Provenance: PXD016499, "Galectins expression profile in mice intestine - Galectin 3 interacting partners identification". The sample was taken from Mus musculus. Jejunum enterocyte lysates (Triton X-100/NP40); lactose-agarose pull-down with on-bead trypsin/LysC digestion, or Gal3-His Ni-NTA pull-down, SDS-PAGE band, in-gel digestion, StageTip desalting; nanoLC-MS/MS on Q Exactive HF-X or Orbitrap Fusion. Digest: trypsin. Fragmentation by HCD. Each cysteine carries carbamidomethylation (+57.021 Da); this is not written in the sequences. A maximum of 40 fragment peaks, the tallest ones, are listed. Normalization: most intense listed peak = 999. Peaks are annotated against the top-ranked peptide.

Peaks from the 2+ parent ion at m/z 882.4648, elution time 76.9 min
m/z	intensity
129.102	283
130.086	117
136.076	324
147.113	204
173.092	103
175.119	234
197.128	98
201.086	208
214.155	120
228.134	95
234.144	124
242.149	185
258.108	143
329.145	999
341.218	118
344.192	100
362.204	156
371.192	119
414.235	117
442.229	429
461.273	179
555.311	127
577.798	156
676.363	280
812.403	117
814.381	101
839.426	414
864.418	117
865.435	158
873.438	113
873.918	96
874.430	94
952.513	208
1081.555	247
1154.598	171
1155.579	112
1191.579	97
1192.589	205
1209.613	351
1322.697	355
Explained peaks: 129.102 (y1-H2O), 130.086 (y1-NH3), 136.076 (imm. Y), 147.113 (y1), 173.092 (a2), 201.086 (b2), 214.155 (int QI-CO), 228.134 (int QV), 234.144 (y2), 242.149 (int QI), 258.108 (int EQ), 329.145 (b3), 344.192 (y3-H2O), 362.204 (y3), 371.192 (int EQI), 414.235 (a4), 442.229 (b4), 461.273 (y4), 555.311 (b5), 676.363 (y6), 812.403 (b7), 839.426 (y7), 952.513 (y8), 1081.555 (y9), 1192.589 (y10-NH3), 1209.613 (y10), 1322.697 (y11)
Proposed peptides:
#1 AEQIIQEIYSQVQSK - 99%
PTMs: none; Elemental formula: C77H126N20O27; Calculated monoisotopic mass: 1762.9101 Da; Bond coverage: 12 of 14; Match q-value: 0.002; Source protein: Transketolase (Tkt, P40142); Residues: 267-281; Species: Mus musculus; Termini: one end was not made by the enzyme